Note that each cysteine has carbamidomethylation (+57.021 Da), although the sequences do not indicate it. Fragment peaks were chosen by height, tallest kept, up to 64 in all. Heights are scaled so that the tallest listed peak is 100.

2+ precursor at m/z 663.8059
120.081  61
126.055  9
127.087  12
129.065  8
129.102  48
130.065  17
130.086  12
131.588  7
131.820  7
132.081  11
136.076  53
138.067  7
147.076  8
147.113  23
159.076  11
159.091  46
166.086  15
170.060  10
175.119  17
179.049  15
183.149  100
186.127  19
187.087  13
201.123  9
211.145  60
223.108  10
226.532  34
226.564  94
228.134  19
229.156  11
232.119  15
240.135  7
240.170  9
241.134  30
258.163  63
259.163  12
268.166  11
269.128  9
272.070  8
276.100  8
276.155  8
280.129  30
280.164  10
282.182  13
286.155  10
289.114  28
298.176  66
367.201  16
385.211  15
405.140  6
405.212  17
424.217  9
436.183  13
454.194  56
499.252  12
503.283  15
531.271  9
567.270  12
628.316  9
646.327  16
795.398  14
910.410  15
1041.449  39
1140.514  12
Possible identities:
1. WVMDYENLEK, 99%
Matched intensity: 26%
From protein: cysteine-S-conjugate beta-lyase (Ferpe_0257, H9UA60)
Organism: Fervidobacterium pennivorans
Peak labels:
| m/z | ion |
|---|---|
| 129.102 | y1-H2O |
| 130.086 | y1-NH3 |
| 136.076 | immonium Y |
| 147.113 | y1 |
| 159.091 | immonium W |
| 258.163 | a2 |
| 276.155 | y2 |
| 286.155 | b2 |
| 503.283 | y4 |
| 795.398 | y6 |
| 910.410 | y7 |
| 1041.449 | y8 |
| 1140.514 | y9 |

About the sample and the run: Organism of origin: Fervidobacterium pennivorans DSM 9078. Sample conditions: strain: DSM 9078; genome: CP003260. Enzyme used for proteolysis: trypsin. Acquired on Orbitrap Exploris 480.